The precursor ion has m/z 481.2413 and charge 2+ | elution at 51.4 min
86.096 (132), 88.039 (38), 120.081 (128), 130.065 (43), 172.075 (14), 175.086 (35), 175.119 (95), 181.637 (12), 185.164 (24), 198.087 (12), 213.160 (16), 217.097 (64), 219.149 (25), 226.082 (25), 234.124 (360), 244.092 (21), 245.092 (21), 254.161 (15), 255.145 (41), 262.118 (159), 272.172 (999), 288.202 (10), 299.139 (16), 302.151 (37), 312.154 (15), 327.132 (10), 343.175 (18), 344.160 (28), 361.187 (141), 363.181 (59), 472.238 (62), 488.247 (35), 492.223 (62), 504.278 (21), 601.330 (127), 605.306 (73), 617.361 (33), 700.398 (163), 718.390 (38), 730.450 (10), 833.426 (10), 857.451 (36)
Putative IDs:
* QDILEGMR | 0.99
Mods: none | Molecular formula: C39H68N12O14S | Calculated monoisotopic mass: 960.4699 Da | Matched intensity: 18% | Bond coverage: 5 of 7 | Measured neutral mass: 960.468 Da
Peaks accounted for:
86.096,imm. L/I
175.119,y1
605.306,y5
492.223,y4
472.238,precursor-H2O++
363.181,y3
718.390,y6
88.039,imm. D
226.082,b2-H2O
244.092,b2
Apparently also in the isolation window: NFVITDPR, 2+, precursor 481.26. Ions: b2 262.118, y2 272.172, b3 361.187, y4 488.247, y5 601.330, y6 700.398

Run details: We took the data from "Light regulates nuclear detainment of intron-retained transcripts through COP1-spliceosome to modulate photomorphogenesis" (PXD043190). The sample is from Arabidopsis thaliana. The sample: genotype: DCS2 overexpression (YFP tag); treatment: immunoprecipitation bait DCS2 (YFP tag). The proteins had been digested by trypsin. The measurements used Orbitrap Fusion as the mass spectrometer and HCD for fragmentation.